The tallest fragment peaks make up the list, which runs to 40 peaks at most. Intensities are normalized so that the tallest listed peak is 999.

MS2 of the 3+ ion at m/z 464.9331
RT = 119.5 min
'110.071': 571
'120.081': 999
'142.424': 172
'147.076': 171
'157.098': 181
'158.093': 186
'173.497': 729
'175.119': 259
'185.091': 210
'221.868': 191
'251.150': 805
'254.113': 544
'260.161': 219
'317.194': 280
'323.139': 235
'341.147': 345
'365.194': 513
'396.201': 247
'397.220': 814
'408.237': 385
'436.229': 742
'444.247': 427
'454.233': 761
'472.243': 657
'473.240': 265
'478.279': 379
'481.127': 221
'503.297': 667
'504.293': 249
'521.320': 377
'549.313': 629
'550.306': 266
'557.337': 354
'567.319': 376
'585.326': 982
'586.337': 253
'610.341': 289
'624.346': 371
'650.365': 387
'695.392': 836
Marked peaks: 147.076 (y1+), 260.161 (y2+), 397.220 (y3+), 624.346 (y5+), 695.392 (y6+), 185.091 (b2+), 472.243 (b5+), 585.326 (b6+), 567.319 (b11++), 254.113 (b3-H2O+), 341.147 (b4-H2O+), 454.233 (b5-H2O+), 157.098 (a2+), 444.247 (a5+), 251.150 (internal LH), 365.194 (internal NLH), 436.229 (internal ANLH), 478.279 (internal NLHL), 110.071 (H immonium)
Proposed peptides:
1. SPSSLLIANLHLQ (prob. 99%)
Chemical formula: C62H105N17O19
Share of listed intensity explained: 56%
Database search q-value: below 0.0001
From protein: Protein FAM91A1 (FAM91A1, Q658Y4)
Protein positions: 826-838
Species: Homo sapiens
Precursor neutral mass: 1391.777 Da

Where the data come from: Organism of origin: Homo sapiens. Peptides were generated by digestion with trypsin. Acquisition instrument: Orbitrap Fusion.